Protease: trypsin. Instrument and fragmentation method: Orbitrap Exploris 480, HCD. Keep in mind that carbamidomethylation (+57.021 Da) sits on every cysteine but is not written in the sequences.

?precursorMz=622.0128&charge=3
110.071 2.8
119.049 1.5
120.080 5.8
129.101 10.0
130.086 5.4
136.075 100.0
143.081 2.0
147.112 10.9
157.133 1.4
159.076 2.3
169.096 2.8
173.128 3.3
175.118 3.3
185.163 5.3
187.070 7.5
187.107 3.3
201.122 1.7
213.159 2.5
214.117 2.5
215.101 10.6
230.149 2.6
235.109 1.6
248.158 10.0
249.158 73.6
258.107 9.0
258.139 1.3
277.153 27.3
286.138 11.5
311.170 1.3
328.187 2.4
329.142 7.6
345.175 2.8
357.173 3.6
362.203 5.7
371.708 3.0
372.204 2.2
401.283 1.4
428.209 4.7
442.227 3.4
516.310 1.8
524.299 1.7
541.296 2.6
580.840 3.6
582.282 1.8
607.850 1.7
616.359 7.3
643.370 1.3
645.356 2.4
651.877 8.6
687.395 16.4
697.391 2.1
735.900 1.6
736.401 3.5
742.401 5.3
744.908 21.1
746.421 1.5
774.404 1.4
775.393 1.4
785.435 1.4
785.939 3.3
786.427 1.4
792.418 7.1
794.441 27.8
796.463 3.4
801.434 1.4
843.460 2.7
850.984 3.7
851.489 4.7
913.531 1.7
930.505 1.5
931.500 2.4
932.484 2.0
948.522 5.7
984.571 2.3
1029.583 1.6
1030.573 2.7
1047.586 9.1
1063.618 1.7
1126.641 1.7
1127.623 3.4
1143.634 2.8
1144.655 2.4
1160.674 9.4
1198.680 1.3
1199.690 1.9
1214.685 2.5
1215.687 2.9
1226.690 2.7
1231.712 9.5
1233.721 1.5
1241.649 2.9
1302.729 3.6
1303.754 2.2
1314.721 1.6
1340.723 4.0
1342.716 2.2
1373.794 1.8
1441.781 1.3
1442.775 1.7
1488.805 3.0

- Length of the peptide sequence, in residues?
  17 residues.

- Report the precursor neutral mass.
  Mass (neutral) 1863.017 Da, computed as (m/z − 1.00728) × 3.

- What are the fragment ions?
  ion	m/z
y1 +K	147.112
y2 +T	248.158
y3 +N	362.203
y5 +GY	582.282
y7 +PL	792.418
y8 +R	948.522
y9 +V	1047.586
y9++	524.299
y10 +L	1160.674
y10++	580.840
y11 +A	1231.712
y11++	616.359
y12++ +A	651.877
y13 +A	1373.794
y13++	687.395
y14 +D	1488.805
y14++	744.908
y15++ +V	794.441
y16++ +L	850.984
b2 +YL	277.153
y1-H2O	129.101
y1-NH3	130.086
y2-H2O	230.149
y3-NH3	345.175
y7-H2O	774.404
y7-NH3	775.393
y8-H2O	930.505
y8-NH3	931.500
y9-H2O	1029.583
y9-NH3	1030.573
y10-NH3	1143.634
y11-NH3	1214.685
y11-NH3++	607.850
y12-NH3++	643.370
y14-H2O++	735.900
y14-NH3++	736.401
y15-H2O++	785.435
a2	249.158
internal AA	143.081
internal DA-CO	159.076
internal LV-CO	185.163
internal DA	187.070
internal VD-CO	187.107
internal LV	213.159
internal AAA	214.117
internal VD	215.101
internal DAA	258.107
internal VDA	286.138
internal LVD	328.187
internal DAAA	329.142
internal VDAA	357.173
imm(Y)	136.075
y16++ 13C	851.489
y11-NH3 13C	1215.687

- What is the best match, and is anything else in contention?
  YLVDAAALVRPLGYNTK
How sure: confident

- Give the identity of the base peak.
  It is imm(Y) at m/z 136.075: the immonium ion of tyrosine.

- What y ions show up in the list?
  y1, y2, y3, y5, y7, y8, y9, y10, y11, y12, y13, y14, y15 and y16.

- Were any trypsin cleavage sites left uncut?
  No, none.

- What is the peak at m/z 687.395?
  The peak at m/z 687.395 is assigned to y13++, which represents the last 13 residues (AAALVRPLGYNTK), charge 2+.